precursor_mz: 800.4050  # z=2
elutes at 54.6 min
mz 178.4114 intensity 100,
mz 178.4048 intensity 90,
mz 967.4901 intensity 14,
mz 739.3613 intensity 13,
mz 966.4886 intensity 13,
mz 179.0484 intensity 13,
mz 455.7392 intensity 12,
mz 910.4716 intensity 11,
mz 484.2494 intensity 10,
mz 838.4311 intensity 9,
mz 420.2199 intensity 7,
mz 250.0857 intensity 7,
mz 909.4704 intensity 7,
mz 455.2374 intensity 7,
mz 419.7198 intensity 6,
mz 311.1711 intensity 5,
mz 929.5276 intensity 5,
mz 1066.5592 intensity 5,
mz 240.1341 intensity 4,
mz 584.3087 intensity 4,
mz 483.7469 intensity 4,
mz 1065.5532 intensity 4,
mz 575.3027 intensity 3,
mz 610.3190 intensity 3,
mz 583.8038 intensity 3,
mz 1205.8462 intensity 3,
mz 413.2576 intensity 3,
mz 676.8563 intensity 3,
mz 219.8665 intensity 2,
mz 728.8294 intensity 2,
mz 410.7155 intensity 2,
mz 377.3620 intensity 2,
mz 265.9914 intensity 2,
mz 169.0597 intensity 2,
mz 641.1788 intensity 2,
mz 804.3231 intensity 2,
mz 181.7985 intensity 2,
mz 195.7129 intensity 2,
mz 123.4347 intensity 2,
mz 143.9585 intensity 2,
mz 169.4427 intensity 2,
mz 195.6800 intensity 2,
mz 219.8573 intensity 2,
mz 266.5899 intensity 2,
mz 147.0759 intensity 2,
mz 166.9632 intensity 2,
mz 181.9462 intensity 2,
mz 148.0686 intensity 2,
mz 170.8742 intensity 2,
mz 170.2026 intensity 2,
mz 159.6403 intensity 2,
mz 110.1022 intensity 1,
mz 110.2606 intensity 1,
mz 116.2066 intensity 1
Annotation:
179.0484	y1 +C[+57.0215]
250.0857	y2 +A
610.3190	b3 +[+304.2071]-SSM
739.3613	b4 +E
838.4311	b5 +V
909.4704	b6 +A
966.4886	b7 +G
1065.5532	b8 +V
967.4901	b7 iso1
1066.5592	b8 iso1
First choice: [+304.2071]-SSMEVAGVTALAC[+57.0215] (secure)
Theoretical neutral mass: 1598.7969 Da
Error: -0.9 ppm
Bonds covered: 8 of 12
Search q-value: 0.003
From protein: 26S proteasome non-ATPase regulatory subunit 2 (PSMD2, Q13200)
Position in protein: 510-522
Species: Homo sapiens
Order taken from the database: S1-M3, T9-L11

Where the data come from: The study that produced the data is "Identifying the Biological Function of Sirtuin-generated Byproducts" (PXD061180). Sample origin: Homo sapiens. Recorded for this sample: strain: HCT116; material: cell lysate; extract: soluble fraction after 48-58 °C heat gradient; multiplexed treatments: water control, O-acetyl-ADP-ribose, ADP-ribose, nicotinamide, NAD, AMP (1 mM each). Protease for the digest: trypsin. The peptide ions were fragmented by HCD; the mass spectrometer was Orbitrap Fusion Lumos.